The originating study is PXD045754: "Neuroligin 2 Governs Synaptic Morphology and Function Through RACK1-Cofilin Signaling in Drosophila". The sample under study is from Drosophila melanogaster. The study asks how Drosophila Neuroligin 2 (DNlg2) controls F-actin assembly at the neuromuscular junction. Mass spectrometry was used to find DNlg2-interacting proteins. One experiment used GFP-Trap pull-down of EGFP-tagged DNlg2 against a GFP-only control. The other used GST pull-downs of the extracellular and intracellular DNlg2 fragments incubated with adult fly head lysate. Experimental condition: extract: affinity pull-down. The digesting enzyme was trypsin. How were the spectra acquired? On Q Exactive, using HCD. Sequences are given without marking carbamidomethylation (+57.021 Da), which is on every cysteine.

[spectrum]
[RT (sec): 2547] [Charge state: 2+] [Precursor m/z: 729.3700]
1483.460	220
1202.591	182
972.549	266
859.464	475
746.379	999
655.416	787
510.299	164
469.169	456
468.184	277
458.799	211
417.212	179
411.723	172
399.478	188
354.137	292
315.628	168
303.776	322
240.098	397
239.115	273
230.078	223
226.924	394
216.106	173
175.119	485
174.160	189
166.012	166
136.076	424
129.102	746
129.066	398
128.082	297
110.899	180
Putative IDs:
  QQNDLLSLENQR: 0.90
Modified residues: none
Chemical formula: C59H100N20O23
Calculated monoisotopic mass: 1456.7270 Da
Precursor mass error: -1.1 ppm
Bond coverage: 4 of 11
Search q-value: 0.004
Observed mass: 1456.725 Da
Residues the ladder does not order: Q1-D4, S7-Q11
Explained peaks: y1 +R at 175.12 | y6 at 746.38 | y7 +L at 859.46 | y8 +L at 972.55 | b2-H2O at 239.12 | b2-NH3 at 240.10 | b3-NH3 at 354.14 | b4-H2O at 468.18 | b4-NH3 at 469.17 | internal ND at 230.08